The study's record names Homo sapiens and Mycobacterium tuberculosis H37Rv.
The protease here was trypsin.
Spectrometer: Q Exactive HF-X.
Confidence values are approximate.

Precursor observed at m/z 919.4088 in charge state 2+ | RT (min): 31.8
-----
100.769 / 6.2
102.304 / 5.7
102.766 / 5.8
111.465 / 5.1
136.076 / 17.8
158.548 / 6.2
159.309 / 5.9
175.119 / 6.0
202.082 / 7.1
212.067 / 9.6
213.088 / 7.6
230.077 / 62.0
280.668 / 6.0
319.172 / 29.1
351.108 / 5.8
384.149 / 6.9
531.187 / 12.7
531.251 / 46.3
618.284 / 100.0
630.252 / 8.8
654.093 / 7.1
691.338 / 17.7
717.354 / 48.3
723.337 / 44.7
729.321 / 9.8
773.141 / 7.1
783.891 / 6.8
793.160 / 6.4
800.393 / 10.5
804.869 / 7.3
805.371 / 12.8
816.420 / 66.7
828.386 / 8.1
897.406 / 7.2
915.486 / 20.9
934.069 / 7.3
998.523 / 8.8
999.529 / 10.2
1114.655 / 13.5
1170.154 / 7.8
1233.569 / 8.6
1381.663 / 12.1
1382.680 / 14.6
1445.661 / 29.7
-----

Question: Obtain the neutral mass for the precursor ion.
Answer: Neutral mass = 2 × (m/z − 1.00728) = 1836.803 Da.

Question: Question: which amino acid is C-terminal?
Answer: R, arginine.

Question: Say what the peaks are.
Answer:
175.119 → y1
319.172 → y3
531.251 → y5
618.284 → y6
717.354 → y7
816.420 → y8
915.486 → y9
1445.661 → y14
723.337 → y14^2
804.869 → y15^2
230.077 → b2
998.523 → y10-CH4SO
1381.663 → y14-CH4SO
691.338 → y14-CH4SO^2
212.067 → b2-H2O
202.082 → a2
213.088 → internal PD
384.149 → internal PDGN
531.187 → internal PDGNM[+15.9949]
630.252 → internal PDGNM[+15.9949]V
136.076 → Imm-Y
805.371 → y15^2 M+1
999.529 → y10-CH4SO M+1

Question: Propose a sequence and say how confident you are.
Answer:
1. DNYPDGNM[+15.9949]VVVSPDSGR 99%